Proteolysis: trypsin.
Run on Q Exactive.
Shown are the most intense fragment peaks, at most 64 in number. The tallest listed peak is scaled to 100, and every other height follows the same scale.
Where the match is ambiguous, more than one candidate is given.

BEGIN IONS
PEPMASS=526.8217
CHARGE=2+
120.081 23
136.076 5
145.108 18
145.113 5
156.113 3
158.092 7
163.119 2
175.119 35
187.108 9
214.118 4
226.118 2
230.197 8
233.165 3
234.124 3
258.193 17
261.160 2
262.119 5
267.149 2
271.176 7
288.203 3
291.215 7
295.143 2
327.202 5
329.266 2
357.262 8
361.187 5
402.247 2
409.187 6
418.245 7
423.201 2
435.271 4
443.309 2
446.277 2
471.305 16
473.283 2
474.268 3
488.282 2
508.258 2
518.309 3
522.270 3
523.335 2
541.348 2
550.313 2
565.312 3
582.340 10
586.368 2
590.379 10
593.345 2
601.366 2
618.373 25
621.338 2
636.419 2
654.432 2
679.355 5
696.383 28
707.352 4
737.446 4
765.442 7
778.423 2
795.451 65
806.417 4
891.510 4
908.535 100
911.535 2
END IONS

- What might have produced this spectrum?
  1. (itraq4)-LVNFFLR [very strong]

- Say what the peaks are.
  120.081 imm(F); 145.108 tag ion; 158.092 y1-NH3; 175.119 y1; 214.118 internal VN; 230.197 a1; 233.165 internal FL-CO; 234.124 internal NF-CO; 258.193 b1; 261.160 internal FL; 262.119 internal NF; 267.149 internal FF-CO; 271.176 y2-NH3; 288.203 y2; 295.143 internal FF; 329.266 a2; 357.262 b2; 361.187 internal VNF; 409.187 internal NFF; 418.245 y3-NH3; 435.271 y3; 443.309 a3; 471.305 b3; 508.258 internal VNFF; 518.309 precursor-NH3^2; 522.270 internal NFFL; 565.312 y4-NH3; 582.340 y4; 590.379 a4; 618.373 b4; 679.355 y5-NH3; 696.383 y5; 737.446 a5; 765.442 b5; 778.423 y6-NH3; 795.451 y6

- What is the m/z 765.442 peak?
  The ion observed at m/z 765.442 is b5. It represents the first 5 residues (LVNFF), charge 1+.

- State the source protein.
  Dynein regulatory complex protein 1 (Drc1, Q3USS3), residues 546 to 552.

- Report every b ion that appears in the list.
  b1, b2, b3, b4 and b5.

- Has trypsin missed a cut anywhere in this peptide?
  Missed cleavages: none.